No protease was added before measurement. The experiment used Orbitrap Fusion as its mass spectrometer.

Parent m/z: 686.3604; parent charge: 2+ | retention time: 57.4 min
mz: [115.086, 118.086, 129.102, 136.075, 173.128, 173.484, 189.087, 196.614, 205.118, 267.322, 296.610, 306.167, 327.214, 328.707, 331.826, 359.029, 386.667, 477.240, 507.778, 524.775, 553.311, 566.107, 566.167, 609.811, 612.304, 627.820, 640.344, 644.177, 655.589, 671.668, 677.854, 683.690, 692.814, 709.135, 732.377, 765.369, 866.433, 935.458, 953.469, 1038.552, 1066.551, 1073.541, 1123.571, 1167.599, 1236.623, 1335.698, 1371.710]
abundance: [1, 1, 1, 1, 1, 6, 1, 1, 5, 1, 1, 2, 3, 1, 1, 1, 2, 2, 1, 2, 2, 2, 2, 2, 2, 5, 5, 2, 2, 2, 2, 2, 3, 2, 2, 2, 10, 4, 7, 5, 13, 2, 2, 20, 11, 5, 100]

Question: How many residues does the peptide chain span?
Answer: 13 amino acid residues.

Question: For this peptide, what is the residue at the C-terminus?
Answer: V, valine.

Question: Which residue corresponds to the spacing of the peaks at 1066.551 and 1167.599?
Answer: Measured gap 101.048 versus residue mass 101.048: a match to threonine (T).

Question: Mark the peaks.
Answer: y1 118.086, y2 205.118, y3 306.167, y7 732.377, b3 327.214, b5 553.311, b6 640.344, b8 866.433, b9 953.469, b9^2 477.240, b10 1066.551, b11 1167.599, b12^2 627.820, b9-H2O 935.458, b10-H2O^2 524.775, b12-H2O 1236.623, a10 1038.552, prec 1371.710

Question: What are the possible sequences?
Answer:
1) GLRPESPESLTSV (confidence 99%)

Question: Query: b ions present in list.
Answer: b3, b5, b6, b8, b9, b10, b11 and b12.

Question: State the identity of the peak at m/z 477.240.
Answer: Ion: b9^2. m/z: 477.240. Corresponds to the first 9 residues (GLRPESPES), charge 2+.

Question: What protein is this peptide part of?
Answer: Coiled-coil domain-containing protein 86 (CCDC86, Q9H6F5), residues 13 to 25.

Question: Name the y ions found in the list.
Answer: y1, y2, y3 and y7.